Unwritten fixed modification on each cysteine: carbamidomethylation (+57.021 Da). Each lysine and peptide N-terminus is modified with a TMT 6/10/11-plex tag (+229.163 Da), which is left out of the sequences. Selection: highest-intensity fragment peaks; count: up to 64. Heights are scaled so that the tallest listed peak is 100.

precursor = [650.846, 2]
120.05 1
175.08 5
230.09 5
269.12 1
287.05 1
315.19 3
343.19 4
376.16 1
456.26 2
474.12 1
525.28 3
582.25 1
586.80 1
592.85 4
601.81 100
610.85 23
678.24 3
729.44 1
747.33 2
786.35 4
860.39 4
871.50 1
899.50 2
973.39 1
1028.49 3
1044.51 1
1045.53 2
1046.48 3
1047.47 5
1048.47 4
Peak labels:
imm(F): 120.05
y1: 175.08
a1: 315.19
b1: 343.19
b3-H3PO4: 525.28
b4-H3PO4: 582.25
prec-H3PO4^2: 601.81
y6: 678.24
b5-H3PO4: 729.44
y7-H3PO4: 747.33
b6-H3PO4: 786.35
y8-H3PO4: 860.39
b7-H3PO4: 899.50
b8-H3PO4: 1028.49
Best candidate: LLS[+79.9663]GFGLER
Probability correct: 99%
Modified residues: phosphorylation on S3; Elemental formula: C53[13C]4H95N13[15N]O18P; Calculated monoisotopic mass: 1299.6791 Da; Explained intensity: 70%; Bond coverage: 3 of 8; Taxon: Homo sapiens; Neutral mass: 1299.677 Da; Order not shown by the fragments: L2-S3, G4-E8

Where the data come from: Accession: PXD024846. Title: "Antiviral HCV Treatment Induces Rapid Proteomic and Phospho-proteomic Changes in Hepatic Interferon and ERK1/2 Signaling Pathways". The biological source of the sample is Homo sapiens. Instrument: Orbitrap Fusion. Low-resolution MS/MS; allow 0.5 m/z on fragment masses.